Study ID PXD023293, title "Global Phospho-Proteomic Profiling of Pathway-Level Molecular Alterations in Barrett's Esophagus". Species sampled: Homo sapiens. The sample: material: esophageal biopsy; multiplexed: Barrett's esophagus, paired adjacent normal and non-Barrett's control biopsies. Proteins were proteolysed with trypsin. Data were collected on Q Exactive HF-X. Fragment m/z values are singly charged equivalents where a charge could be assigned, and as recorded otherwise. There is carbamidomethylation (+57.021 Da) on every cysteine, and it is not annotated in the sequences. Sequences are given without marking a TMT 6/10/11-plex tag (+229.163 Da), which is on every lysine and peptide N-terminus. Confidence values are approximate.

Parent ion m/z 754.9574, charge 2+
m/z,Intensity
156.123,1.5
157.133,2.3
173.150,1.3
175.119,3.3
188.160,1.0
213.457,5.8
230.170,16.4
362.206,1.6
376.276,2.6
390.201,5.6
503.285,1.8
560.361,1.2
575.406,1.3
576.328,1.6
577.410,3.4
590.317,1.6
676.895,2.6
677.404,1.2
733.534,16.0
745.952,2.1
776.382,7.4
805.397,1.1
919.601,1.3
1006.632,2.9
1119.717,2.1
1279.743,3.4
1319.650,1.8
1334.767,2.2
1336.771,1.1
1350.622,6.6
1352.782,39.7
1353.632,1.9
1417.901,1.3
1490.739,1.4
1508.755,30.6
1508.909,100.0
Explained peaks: whole tag (230.170), a1 (362.206), y1 (376.276), b1 (390.201), b2 (503.285), y6(2+) (560.361), b3 (590.317), y2 (733.534), p-H2O(2+) (745.952), b5 (776.382), y4 (919.601), y5 (1006.632), y6 (1119.717), p (1508.909)
Peptide: CLSADKK (98%)
Mods: only the fixed ones; Formula: C57[13C]12H120N13[15N]3O18S; Calculated mass: 1507.9001 Da; Precursor error: +0.1 ppm; Intensity explained: 58%; Bond coverage: 5 of 6; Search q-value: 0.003; Protein match: Destrin (DSTN, P60981); Protein positions: 39-45; Protein's organism: Homo sapiens